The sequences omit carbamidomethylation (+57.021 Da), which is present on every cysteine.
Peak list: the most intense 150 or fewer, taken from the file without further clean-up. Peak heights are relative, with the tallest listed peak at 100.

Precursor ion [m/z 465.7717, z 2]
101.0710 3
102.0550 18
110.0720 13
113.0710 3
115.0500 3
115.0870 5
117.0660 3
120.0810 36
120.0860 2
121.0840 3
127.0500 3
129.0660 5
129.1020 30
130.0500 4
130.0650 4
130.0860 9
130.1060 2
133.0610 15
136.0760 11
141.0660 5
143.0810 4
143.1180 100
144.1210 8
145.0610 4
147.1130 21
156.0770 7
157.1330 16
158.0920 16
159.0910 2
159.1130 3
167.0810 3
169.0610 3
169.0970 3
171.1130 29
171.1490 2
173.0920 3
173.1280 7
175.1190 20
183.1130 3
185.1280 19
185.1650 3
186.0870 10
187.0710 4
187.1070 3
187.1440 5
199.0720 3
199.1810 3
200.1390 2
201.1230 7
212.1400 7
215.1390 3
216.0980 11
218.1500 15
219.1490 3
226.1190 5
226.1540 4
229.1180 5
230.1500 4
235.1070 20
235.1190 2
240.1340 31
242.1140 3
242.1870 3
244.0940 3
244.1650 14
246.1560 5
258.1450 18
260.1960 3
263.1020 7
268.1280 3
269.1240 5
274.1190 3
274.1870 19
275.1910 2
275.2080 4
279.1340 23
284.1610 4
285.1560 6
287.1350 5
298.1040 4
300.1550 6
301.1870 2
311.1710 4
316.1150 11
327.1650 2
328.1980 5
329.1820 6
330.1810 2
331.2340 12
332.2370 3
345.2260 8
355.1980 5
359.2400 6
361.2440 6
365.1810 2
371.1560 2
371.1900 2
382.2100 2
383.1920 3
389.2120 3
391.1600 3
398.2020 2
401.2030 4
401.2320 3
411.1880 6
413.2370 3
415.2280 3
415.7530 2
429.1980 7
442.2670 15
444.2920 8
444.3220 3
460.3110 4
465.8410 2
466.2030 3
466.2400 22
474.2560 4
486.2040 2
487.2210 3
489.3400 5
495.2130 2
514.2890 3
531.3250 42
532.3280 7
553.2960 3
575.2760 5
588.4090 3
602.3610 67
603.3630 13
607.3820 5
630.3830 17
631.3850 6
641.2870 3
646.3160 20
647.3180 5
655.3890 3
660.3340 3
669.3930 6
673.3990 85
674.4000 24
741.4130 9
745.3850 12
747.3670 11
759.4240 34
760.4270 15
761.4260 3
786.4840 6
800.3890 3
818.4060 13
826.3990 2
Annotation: 175.1190 is y1 +R; 246.1560 is y2 +A; 345.2260 is y3 +V; 444.2920 is y4 +V; 531.3250 is y5 +S; 602.3610 is y6 +A; 673.3990 is y7 +A; 786.4840 is y8 +I; 145.0610 is b2 +GS; 258.1450 is b3 +I; 329.1820 is b4 +A; 158.0920 is y1-NH3; 328.1980 is y3-NH3; 655.3890 is y7-H2O; 127.0500 is b2-H2O; 240.1340 is b3-H2O; 311.1710 is b4-H2O; 382.2100 is b5-H2O; 117.0660 is a2; 230.1500 is a3; 301.1870 is a4; 532.3280 is y5 13C; 603.3630 is y6 13C; 674.4000 is y7 13C
Top candidate: GSIAASVVAR [0.99]
PTMs: none
Elemental formula: C39H71N13O13
Share of listed intensity explained: 28%
Likely interfering peptide: IASWTEPK [z=2] - 147.1130 is y1; 185.1280 is b2; 244.1650 is y2; 474.2560 is y4; 660.3340 is y5; 747.3670 is y6; 818.4060 is y7

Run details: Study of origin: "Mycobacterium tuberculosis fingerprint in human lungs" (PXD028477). Species listed for the study: Homo sapiens and Mycobacterium tuberculosis H37Rv. The sample: material: exhaled breath condensate; extract: total protein, trypsin digest. Proteins were digested with trypsin. Instrument used: Q Exactive HF-X.